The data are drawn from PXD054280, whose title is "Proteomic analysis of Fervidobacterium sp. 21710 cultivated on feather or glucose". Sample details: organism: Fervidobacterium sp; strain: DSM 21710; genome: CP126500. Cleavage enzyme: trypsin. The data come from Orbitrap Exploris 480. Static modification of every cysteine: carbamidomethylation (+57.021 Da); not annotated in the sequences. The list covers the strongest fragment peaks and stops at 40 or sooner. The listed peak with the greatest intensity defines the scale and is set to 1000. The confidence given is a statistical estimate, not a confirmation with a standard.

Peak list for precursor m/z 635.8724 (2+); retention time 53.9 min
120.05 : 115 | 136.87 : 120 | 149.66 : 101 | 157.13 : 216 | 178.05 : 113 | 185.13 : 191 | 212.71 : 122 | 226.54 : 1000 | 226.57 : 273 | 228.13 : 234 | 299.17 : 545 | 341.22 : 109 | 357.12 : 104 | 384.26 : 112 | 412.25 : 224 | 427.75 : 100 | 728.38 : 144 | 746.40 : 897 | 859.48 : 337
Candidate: ALNIIPTTTGAAK - 90%
Modified residues: none
Precursor error: +0.8 ppm
Explained intensity: 57%
Bonds covered: 4 of 12
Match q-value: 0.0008
Peaks accounted for:
y8+	746.40
y9+	859.48
b2+	185.13
b3+	299.17
b4+	412.25
y8-H2O+	728.38
a2+	157.13
internal-LN	228.13
internal-LNI	341.22